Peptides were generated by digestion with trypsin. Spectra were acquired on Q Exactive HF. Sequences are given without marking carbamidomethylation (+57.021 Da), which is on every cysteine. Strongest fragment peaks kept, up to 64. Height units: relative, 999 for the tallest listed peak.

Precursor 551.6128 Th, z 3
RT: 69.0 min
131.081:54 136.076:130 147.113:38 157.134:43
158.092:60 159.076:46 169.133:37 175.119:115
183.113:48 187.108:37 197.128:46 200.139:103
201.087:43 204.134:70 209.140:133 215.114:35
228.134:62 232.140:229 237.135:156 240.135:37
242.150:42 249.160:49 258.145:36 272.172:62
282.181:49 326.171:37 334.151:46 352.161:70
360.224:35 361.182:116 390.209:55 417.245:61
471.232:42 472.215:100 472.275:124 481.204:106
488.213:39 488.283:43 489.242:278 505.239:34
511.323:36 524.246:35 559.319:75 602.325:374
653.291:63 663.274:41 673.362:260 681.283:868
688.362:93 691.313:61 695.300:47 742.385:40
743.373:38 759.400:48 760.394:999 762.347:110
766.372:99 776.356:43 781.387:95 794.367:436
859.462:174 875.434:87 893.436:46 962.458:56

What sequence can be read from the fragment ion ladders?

In neutral form, the 3+ precursor at m/z 551.6128 has a mass of 1651.817 Da.

y series, reading in from the C-terminus, initial value water plus a proton (19.018):
y1 175.119: +156.101 = R
y2 232.140: +57.021 = G
y3 361.182: +129.042 = E
y4 489.242: +128.060 = Q
y5 602.325: +113.083 = L/I
y6 673.362: +71.037 = A
y7 760.394: +87.032 = S
y8 859.462: +99.068 = V
From the last y ion to the whole peptide (MH+): 793.36 = an unresolved gap

In the b series, reading runs from the N-terminus and begins at a proton (1.007):
b2 237.135: +236.128 = a gap (could be H + V, in either order)
b3 352.161: +115.026 = D
b4 481.204: +129.043 = E
b6 681.283: +200.079 = a gap (could be A + E, in either order)
b7 794.367: +113.084 = L/I
b8 893.436: +99.069 = V

Sequence with mass gaps: <gap 236.128>DE<gap 200.079>LVSALQEGR. Mass does not tell L from I, so L stands for either.

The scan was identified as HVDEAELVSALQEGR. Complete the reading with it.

The gap of 236.128 is HV, calculated 236.127.
The gap of 200.079 is AE, calculated 200.080.
The peptide's calculated mass is 1651.817 Da.

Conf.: 99%
Peak labels: 131.081 (internal-SA-CO); 158.092 (y1-NH3); 159.076 (internal-SA); 175.119 (y1); 187.108 (internal-VS); 201.087 (internal-EA); 209.140 (a2); 215.114 (y2-NH3); 232.140 (y2); 237.135 (b2); 240.135 (internal-VSA-H2O); 242.150 (internal-LQ); 258.145 (internal-VSA); 334.151 (b3-H2O); 352.161 (b3); 361.182 (y3); 471.232 (y4-H2O); 472.215 (y4-NH3); 481.204 (b4); 489.242 (y4); 602.325 (y5); 653.291 (a6); 663.274 (b6-H2O); 673.362 (y6); 681.283 (b6); 742.385 (y7-H2O); 743.373 (y7-NH3); 760.394 (y7); 766.372 (a7); 776.356 (b7-H2O); 794.367 (b7); 859.462 (y8); 893.436 (b8); 962.458 (b9-H2O)